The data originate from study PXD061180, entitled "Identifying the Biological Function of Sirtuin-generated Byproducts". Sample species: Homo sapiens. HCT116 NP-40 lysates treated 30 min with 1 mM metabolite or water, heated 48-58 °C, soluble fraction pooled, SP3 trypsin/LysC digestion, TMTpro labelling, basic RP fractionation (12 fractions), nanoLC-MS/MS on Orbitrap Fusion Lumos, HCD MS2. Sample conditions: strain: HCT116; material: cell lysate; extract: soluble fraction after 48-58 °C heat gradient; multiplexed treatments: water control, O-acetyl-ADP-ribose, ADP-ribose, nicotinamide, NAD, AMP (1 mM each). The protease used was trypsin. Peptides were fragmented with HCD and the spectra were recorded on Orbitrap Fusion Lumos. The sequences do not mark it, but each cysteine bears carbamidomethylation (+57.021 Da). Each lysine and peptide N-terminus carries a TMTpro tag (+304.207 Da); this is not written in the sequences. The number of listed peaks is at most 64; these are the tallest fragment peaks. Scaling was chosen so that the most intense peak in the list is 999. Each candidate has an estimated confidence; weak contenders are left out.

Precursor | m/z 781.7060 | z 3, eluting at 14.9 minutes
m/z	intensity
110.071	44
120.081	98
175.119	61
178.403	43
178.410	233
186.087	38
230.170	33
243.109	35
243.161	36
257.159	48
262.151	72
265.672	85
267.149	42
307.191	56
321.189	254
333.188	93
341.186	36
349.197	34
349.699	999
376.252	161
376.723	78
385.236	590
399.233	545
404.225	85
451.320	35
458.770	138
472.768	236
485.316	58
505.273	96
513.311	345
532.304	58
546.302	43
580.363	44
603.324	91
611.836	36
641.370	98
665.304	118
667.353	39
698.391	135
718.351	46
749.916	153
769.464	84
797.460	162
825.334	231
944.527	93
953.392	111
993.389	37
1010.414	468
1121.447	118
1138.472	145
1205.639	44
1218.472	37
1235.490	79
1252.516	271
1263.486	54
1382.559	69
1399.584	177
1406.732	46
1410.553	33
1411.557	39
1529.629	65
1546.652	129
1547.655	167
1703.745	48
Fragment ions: y1+ +R at 175.12, y2+ +S at 262.15, y3+ +A at 333.19, y4+ +A at 404.23, y5+ +T at 505.27, y6+ +C at 665.30, y7+ +C at 825.33, y8+ +Q at 953.39, y9+ +G at 1010.41, y10+ +Q at 1138.47, y11+ +N at 1252.52, y12+ +F at 1399.58, y13+ +F at 1546.65, b1+ +A at 376.25, b2+ +H at 513.31, b2++ at 257.16, b3+ +Q at 641.37, b3++ at 321.19, b4+ +G at 698.39, b4++ at 349.70, b5+ +V at 797.46, b5++ at 399.23, b6+ +F at 944.53, b6++ at 472.77, b7++ +F at 546.30, b8+ +N at 1205.64, b8++ at 603.32, b9++ +Q at 667.35, y9-NH3+ at 993.39, y10-NH3+ at 1121.45, y11-NH3+ at 1235.49, y12-NH3+ at 1382.56, y13-NH3+ at 1529.63, b4-NH3++ at 341.19, a2+ at 485.32, a5+ at 769.46, QG internal at 186.09, NQ internal at 243.11, imm. H at 110.07, imm. F at 120.08, y13+ isotope at 1547.66
Ranking:
  AHQGVFFNQGQCCTAASR (99%)
Mods: only the fixed ones; Calculated mass: 2342.0969 Da; Precursor mass error: -0.3 ppm; Share of listed intensity explained: 76%; Neutral mass: 2342.096 Da; Peptide ends: one end was not made by the enzyme; Residues whose order the peaks leave open: none